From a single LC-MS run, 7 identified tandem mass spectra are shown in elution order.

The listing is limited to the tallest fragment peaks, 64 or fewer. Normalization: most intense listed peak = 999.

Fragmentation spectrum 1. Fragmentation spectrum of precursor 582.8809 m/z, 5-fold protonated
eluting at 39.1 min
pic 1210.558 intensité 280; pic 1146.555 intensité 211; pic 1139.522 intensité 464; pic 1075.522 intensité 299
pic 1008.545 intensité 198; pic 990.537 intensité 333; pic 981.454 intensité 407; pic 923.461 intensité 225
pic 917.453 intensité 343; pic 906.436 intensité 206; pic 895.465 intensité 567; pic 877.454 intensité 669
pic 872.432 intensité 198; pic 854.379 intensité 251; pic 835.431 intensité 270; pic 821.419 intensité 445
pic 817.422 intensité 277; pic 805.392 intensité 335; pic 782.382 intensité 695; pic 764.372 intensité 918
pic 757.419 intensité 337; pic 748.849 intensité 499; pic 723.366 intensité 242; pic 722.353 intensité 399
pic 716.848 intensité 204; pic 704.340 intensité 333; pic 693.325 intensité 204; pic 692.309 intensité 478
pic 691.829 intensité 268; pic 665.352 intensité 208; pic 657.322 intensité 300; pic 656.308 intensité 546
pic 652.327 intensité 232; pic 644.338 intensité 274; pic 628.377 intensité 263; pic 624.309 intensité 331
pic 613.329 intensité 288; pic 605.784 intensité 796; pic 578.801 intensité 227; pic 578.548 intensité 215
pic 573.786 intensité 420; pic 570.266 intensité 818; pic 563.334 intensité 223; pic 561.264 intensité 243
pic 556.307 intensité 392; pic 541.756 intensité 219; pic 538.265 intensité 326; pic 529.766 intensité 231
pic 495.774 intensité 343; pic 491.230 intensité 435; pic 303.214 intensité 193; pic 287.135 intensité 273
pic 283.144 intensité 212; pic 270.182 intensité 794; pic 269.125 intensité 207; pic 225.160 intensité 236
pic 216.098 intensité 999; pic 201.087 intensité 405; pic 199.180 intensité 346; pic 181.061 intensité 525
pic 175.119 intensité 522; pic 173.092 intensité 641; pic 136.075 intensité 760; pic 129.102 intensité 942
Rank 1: SQAETGEIKGHYLNATAGTC(cam)EEM(ox)LKR - almost certain, 99%
Mass error: +1.2 ppm; Share of listed intensity explained: 48%; Backbone bonds with an ion: 14 of 25
Peak identities: 175.119 y1, 303.214 y2, 563.334 y4, 821.419 y6, 981.454 y7, 491.230 y7²⁺, 541.756 y8²⁺, 1139.522 y9, 570.266 y9²⁺, 1210.558 y10, 605.784 y10²⁺, 656.308 y11²⁺, 691.829 y12²⁺, 748.849 y13²⁺, 805.392 y14²⁺, 216.098 b2, 287.135 b3, 628.377 y5-CH4SO, 757.419 y6-CH4SO, 917.453 y7-CH4SO, 1075.522 y9-CH4SO, 538.265 y9-CH4SO²⁺, 1146.555 y10-CH4SO, 573.786 y10-CH4SO²⁺, 624.309 y11-CH4SO²⁺, 716.848 y13-CH4SO²⁺, 269.125 b3-H2O, 561.264 b11-NH3²⁺, 906.436 b18-NH3²⁺, 136.075 Imm-Y

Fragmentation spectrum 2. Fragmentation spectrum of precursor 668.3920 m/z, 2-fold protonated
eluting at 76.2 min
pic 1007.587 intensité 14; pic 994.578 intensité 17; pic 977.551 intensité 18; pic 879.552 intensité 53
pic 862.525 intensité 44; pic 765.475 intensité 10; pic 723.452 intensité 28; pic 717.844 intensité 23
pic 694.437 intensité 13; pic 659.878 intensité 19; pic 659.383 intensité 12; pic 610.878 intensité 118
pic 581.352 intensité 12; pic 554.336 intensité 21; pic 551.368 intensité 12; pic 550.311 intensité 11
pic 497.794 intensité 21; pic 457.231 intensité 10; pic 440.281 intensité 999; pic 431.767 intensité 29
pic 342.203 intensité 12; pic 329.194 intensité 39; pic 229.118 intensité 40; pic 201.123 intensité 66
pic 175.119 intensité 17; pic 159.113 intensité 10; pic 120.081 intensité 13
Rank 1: DLLDPALLRPGR - almost certain, 99%
Mass error: +1.8 ppm; Share of listed intensity explained: 95%; Backbone bonds with an ion: 6 of 11
Peak identities: 175.119 y1, 329.194 y3, 879.552 y8, 440.281 y8²⁺, 994.578 y9, 497.794 y9²⁺, 554.336 y10²⁺, 610.878 y11²⁺, 229.118 b2, 342.203 b3, 457.231 b4, 1007.587 b9, 581.352 y5-NH3, 694.437 y6-NH3, 765.475 y7-NH3, 862.525 y8-NH3, 431.767 y8-NH3²⁺, 977.551 y9-NH3, 201.123 a2, 659.383 p-H2O²⁺, 659.878 p-NH3²⁺, 551.368 int. PALLR

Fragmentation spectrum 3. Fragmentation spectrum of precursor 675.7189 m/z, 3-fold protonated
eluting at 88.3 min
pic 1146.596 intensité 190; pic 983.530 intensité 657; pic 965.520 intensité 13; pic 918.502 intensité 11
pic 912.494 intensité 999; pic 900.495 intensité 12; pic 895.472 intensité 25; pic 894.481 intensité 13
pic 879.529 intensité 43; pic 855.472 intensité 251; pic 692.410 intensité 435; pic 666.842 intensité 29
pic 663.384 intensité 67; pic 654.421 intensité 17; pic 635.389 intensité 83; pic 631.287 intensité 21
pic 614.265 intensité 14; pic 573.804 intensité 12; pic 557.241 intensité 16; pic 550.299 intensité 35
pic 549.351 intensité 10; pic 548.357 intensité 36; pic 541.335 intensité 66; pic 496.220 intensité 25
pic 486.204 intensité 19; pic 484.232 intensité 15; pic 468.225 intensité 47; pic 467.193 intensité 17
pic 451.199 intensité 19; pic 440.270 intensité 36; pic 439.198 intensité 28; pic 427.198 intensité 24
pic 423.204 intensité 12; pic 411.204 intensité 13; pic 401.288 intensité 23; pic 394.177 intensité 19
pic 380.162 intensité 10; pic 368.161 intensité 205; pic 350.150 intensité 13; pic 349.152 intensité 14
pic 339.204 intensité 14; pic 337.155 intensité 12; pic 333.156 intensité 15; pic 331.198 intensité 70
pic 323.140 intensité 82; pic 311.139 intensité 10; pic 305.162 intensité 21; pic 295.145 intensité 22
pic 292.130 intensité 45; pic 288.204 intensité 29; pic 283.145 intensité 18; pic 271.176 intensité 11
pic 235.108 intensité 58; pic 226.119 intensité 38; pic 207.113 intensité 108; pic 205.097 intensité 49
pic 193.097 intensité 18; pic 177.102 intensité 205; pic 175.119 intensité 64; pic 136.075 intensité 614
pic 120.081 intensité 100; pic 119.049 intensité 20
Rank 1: AELVHIPASLDPQIPLPSK - highly likely, 90%
Mass error: +2.1 ppm; Share of listed intensity explained: 7%; Backbone bonds with an ion: 7 of 18; Taxon: Pisum sativum
Peak identities: 331.198 y3, 541.335 y5, 654.421 y6, 879.529 y8, 440.270 y8²⁺, 550.299 b5, 663.384 b6, 918.502 b9, 900.495 b9-H2O
Likely also present: GFYAGYGSFLLR/2 at m/z 675.85, with 175.119 y1, 205.097 b2, 288.204 y2, 368.161 b3, 401.288 y3, 439.198 b4, 496.220 b5, 548.357 y4, 635.389 y5, 692.410 y6, 855.472 y7, 912.494 y8, 983.530 y9, 1146.596 y10

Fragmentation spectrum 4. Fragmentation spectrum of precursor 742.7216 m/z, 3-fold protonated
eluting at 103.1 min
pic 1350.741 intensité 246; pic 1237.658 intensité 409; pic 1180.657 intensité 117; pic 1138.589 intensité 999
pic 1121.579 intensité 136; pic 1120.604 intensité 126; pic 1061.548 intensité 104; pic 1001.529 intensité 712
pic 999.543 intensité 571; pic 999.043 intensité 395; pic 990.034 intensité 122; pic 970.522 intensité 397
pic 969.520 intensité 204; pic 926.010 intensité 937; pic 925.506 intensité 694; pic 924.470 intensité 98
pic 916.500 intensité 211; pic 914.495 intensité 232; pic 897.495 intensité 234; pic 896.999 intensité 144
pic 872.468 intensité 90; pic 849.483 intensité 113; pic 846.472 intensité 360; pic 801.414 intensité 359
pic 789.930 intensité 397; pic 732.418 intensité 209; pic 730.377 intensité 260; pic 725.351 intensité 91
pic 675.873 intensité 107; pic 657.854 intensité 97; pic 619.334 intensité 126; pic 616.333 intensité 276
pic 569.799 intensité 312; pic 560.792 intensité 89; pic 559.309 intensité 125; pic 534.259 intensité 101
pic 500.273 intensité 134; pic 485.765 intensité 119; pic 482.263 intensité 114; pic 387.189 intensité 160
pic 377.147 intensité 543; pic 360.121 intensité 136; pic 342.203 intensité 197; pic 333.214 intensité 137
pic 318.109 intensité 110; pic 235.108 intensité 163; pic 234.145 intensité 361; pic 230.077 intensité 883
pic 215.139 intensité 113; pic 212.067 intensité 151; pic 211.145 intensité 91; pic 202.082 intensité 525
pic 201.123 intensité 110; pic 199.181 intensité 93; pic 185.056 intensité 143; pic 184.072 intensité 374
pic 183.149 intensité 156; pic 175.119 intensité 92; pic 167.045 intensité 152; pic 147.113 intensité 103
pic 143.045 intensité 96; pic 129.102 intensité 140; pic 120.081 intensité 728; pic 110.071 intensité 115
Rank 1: NDFGTIDILVHSLANGPEVSK - almost certain, 99%
Mass error: +4.6 ppm; Share of listed intensity explained: 79%; Backbone bonds with an ion: 18 of 20; Taxon: Pisum sativum
Peak identities: 147.113 y1, 234.145 y2, 333.214 y3, 559.309 y5, 616.333 y6, 730.377 y7, 801.414 y8, 914.495 y9, 1001.529 y10, 1138.589 y11, 569.799 y11²⁺, 1237.658 y12, 619.334 y12²⁺, 1350.741 y13, 675.873 y13²⁺, 732.418 y14²⁺, 789.930 y15²⁺, 846.472 y16²⁺, 896.999 y17²⁺, 925.506 y18²⁺, 999.043 y19²⁺, 230.077 b2, 377.147 b3, 129.102 y1-H2O, 560.792 y11-H2O²⁺, 916.500 y18-H2O²⁺, 990.034 y19-H2O²⁺, 212.067 b2-H2O, 360.121 b3-NH3, 202.082 a2, 201.123 int. SL, 215.139 int. TI, 342.203 int. IDI, 387.189 int. GTID, 110.071 Imm-H, 120.081 Imm-F, 897.495 y17²⁺ 13C, 926.010 y18²⁺ 13C, 999.543 y19²⁺ 13C

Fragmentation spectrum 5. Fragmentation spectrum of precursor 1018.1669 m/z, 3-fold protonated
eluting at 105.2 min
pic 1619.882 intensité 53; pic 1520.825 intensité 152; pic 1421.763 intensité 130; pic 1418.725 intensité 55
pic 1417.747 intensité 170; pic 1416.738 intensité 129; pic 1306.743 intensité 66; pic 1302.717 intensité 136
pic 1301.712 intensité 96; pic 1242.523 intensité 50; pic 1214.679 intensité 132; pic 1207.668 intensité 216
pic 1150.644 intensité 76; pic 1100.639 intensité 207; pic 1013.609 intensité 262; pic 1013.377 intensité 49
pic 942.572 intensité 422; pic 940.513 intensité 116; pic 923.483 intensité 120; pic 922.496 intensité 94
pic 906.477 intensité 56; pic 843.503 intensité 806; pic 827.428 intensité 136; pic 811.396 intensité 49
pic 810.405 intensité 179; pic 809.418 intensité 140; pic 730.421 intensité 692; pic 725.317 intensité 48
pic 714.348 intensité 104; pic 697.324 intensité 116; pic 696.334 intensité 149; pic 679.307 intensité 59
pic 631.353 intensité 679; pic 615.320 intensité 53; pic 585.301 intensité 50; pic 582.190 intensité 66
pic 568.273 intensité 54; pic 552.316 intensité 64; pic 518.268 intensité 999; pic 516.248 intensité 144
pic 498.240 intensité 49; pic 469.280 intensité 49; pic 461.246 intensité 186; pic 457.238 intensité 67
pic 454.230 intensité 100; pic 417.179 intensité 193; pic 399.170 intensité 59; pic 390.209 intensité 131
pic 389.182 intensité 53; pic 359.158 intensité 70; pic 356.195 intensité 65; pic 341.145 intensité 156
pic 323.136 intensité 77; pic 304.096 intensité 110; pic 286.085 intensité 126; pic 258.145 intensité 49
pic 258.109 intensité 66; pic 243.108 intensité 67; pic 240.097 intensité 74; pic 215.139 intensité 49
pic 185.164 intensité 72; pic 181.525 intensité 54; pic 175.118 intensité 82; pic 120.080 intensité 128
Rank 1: EQTLNQLLTEM(ox)DGFDSNSAVIVLGATNR - almost certain, 99%
Mass error: -1.0 ppm; Share of listed intensity explained: 77%; Backbone bonds with an ion: 18 of 27
Peak identities: 175.118 y1, 390.209 y3, 461.246 y4, 518.268 y5, 631.353 y6, 730.421 y7, 843.503 y8, 942.572 y9, 1013.609 y10, 1100.639 y11, 1214.679 y12, 1301.712 y13, 1416.738 y14, 258.109 b2, 359.158 b3, 714.348 b6, 827.428 b7, 940.513 b8, 240.097 b2-H2O, 341.145 b3-H2O, 454.230 b4-H2O, 568.273 b5-H2O, 696.334 b6-H2O, 697.324 b6-NH3, 809.418 b7-H2O, 810.405 b7-NH3, 922.496 b8-H2O, 923.483 b8-NH3, 215.139 int. TL, 243.108 int. NQ, 258.145 int. SAV, 356.195 int. LNQ, 457.238 int. QTLN, 469.280 int. LNQL, 120.080 Imm-F, 1302.717 y13 13C, 1417.747 y14 13C

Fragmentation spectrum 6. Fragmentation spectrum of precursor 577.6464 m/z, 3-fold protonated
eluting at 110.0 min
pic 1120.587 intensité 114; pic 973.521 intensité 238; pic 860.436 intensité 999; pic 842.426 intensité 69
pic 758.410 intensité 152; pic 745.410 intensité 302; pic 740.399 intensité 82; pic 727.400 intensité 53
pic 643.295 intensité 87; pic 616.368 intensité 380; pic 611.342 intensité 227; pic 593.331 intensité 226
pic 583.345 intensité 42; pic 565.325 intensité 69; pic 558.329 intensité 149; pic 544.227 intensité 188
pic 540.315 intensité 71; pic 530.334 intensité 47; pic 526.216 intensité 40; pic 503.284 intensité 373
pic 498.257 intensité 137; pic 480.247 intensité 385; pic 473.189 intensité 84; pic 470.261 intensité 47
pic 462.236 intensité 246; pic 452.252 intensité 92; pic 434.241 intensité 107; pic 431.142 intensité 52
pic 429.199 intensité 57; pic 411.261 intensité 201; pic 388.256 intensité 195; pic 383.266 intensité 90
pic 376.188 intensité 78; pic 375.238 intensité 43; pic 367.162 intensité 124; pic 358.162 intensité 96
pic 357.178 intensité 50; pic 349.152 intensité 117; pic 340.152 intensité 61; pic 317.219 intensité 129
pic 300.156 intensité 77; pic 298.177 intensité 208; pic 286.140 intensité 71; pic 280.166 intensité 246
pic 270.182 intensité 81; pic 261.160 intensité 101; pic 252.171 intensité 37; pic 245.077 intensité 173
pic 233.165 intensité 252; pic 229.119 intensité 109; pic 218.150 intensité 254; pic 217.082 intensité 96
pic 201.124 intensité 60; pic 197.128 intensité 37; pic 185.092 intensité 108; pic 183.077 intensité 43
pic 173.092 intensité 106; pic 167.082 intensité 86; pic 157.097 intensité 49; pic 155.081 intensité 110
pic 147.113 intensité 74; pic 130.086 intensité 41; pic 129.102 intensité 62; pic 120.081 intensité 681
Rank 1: EAPSIIFIDEIDAVAK - almost certain, 99%
Mass error: +2.1 ppm; Share of listed intensity explained: 84%; Backbone bonds with an ion: 11 of 15
Peak identities: 147.113 y1, 218.150 y2, 317.219 y3, 388.256 y4, 503.284 y5, 616.368 y6, 745.410 y7, 860.436 y8, 973.521 y9, 1120.587 y10, 498.257 b5, 611.342 b6, 758.410 b7, 129.102 y1-H2O, 130.086 y1-NH3, 201.124 y2-NH3, 727.400 y7-H2O, 842.426 y8-H2O, 183.077 b2-H2O, 367.162 b4-H2O, 480.247 b5-H2O, 593.331 b6-H2O, 740.399 b7-H2O, 173.092 a2, 470.261 a5, 583.345 a6, 157.097 int. PS-CO, 167.082 int. PS-H2O, 185.092 int. PS, 217.082 int. DE-CO, 229.119 int. ID, 233.165 int. IF-CO, 245.077 int. DE, 261.160 int. IF, 280.166 int. PSI-H2O, 286.140 int. DAV, 298.177 int. PSI, 300.156 int. IDA, 340.152 int. IDE-H2O, 357.178 int. DAVA, 358.162 int. IDE, 376.188 int. FID, 411.261 int. PSII, 429.199 int. EIDA, 473.189 int. DEID, 558.329 int. PSIIF, 120.081 Imm-F

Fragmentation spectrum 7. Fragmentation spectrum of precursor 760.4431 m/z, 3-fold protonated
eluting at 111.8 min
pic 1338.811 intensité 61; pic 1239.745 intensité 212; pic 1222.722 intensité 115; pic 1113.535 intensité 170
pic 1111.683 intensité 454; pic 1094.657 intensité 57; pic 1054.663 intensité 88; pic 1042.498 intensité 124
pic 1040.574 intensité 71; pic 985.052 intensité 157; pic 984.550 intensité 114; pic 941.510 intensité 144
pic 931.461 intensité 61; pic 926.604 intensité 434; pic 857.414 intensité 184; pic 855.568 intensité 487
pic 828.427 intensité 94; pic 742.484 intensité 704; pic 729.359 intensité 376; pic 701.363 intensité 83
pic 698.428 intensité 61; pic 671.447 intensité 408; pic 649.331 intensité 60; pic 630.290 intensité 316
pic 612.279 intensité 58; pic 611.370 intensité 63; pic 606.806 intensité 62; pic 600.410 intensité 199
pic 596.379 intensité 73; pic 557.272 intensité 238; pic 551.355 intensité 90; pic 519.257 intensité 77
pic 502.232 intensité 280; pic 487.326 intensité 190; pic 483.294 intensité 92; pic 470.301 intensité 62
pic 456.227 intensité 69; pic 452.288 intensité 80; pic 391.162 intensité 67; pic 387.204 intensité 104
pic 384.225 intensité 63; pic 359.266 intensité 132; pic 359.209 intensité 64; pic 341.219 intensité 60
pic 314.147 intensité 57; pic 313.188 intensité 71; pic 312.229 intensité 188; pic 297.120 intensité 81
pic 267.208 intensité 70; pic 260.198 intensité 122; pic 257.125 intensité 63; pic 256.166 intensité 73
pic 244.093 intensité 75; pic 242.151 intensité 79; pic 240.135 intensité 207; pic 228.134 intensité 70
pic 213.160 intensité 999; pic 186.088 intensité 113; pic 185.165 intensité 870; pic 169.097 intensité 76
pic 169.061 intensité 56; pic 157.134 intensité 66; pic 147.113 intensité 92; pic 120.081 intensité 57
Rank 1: VLVPAAFDQVQGQALAALQVLK - almost certain, 99%
Mass error: +1.1 ppm; Share of listed intensity explained: 78%; Backbone bonds with an ion: 17 of 21; Taxon: Pisum sativum
Peak identities: 147.113 y1, 260.198 y2, 359.266 y3, 487.326 y4, 600.410 y5, 671.447 y6, 742.484 y7, 855.568 y8, 926.604 y9, 1054.663 y10, 1111.683 y11, 1239.745 y12, 1338.811 y13, 984.550 y19²⁺, 213.160 b2, 312.229 b3, 551.355 b6, 698.428 b7, 941.510 b9, 1040.574 b10, 470.301 y4-NH3, 1094.657 y11-NH3, 1222.722 y12-NH3, 185.165 a2, 169.097 int. PA, 186.088 int. QG, 228.134 int. QV, 240.135 int. PAA, 242.151 int. LQ, 244.093 int. DQ, 256.166 int. ALA, 257.125 int. GQA, 313.188 int. QAL, 314.147 int. QGQ, 341.219 int. LQV, 384.225 int. QALA, 387.204 int. PAAF, 391.162 int. FDQ, 502.232 int. PAAFD, 630.290 int. PAAFDQ, 120.081 Imm-F, 985.052 y19²⁺ 13C

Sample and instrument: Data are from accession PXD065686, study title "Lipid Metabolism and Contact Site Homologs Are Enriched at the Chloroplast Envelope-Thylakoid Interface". The biological source of the sample is Lathyrus oleraceus. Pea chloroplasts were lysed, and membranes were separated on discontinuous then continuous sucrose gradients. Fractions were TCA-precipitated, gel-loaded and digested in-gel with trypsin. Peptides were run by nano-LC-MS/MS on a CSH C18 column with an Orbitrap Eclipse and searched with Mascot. The sample: material: chloroplast membrane fraction; extract: sucrose gradient membrane fraction, in-gel tryptic digest. Proteins were subjected to digestion with trypsin. Mass spectrometer: Orbitrap Eclipse.